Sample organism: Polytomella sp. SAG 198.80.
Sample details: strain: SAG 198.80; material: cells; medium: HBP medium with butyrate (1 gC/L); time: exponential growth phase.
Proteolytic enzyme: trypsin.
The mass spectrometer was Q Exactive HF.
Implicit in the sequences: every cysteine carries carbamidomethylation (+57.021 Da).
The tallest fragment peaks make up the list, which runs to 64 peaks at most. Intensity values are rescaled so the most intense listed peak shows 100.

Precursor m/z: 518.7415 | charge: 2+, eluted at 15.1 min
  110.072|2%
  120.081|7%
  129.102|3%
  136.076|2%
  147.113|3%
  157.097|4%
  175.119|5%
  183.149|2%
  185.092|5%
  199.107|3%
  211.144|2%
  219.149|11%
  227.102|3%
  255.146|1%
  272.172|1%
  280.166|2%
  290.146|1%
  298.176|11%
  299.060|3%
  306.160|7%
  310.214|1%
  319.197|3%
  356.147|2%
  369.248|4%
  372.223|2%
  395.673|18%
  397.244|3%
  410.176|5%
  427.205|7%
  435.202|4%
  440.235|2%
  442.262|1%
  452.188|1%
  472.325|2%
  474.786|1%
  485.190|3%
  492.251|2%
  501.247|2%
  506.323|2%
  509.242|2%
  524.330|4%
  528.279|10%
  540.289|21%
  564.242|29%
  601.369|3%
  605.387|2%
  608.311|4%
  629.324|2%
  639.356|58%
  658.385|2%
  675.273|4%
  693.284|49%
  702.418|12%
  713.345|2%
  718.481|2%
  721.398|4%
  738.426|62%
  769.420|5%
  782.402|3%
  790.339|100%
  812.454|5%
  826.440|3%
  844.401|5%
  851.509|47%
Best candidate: FVPEEEMR (99%)
Mods: none
Molecular formula: C45H69N11O15S
Matched intensity: 41%
Bonds covered: 6 of 7
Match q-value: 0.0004
Precursor neutral mass: 1035.468 Da
Residues whose order the peaks leave open: F1-V2
Labelled peaks: F immonium = 120.081 | y1 = 175.119 | a2 = 219.149 | y2 = 306.160 | internal-PEE = 356.147 | y6 2+ = 395.673 | y3 = 435.202 | internal-PEEE = 485.190 | y4 = 564.242 | y5-H2O = 675.273 | y5 = 693.284 | y6 = 790.339